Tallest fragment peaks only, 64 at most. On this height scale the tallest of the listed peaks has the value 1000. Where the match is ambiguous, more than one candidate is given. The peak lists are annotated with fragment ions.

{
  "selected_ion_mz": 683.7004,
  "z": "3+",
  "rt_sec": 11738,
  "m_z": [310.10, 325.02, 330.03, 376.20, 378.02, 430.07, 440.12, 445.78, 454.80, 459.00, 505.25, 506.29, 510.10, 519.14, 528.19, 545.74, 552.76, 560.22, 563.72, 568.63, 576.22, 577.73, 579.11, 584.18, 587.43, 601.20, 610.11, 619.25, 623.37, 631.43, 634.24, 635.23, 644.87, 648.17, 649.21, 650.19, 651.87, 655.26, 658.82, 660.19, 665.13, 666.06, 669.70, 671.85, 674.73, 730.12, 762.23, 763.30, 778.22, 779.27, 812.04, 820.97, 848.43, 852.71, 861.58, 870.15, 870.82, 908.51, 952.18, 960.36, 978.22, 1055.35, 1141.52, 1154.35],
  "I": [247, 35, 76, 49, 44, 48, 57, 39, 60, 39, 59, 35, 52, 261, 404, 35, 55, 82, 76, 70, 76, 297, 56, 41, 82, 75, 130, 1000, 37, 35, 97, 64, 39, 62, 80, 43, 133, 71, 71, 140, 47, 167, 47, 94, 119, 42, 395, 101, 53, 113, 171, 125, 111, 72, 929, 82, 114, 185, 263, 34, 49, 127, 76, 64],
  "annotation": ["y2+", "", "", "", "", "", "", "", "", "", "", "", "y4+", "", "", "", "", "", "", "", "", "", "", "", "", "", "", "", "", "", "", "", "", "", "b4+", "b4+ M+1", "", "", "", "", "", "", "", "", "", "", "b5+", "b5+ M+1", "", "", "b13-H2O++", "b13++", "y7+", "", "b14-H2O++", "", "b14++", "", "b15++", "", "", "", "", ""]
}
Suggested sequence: [TMT6plex]-FANSLPINDPLQTVYQ
Reliability: 80%
Close rivals: -
Neutral mass: 2048.079 Da

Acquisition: Source species: Homo sapiens. Conditions of this sample: strain: WM3918; material: melanoma cells; genotype: CRKL overexpression; extract: anti-V5 immunoprecipitation; multiplexed groups: V5-tagged CRKL bait (6 replicates) and untagged CRKL control (5 replicates). Proteolytic enzyme: trypsin. MS/MS on Orbitrap Fusion Lumos, fragmentation by CID. Fragment m/z values are accurate only to about 0.5.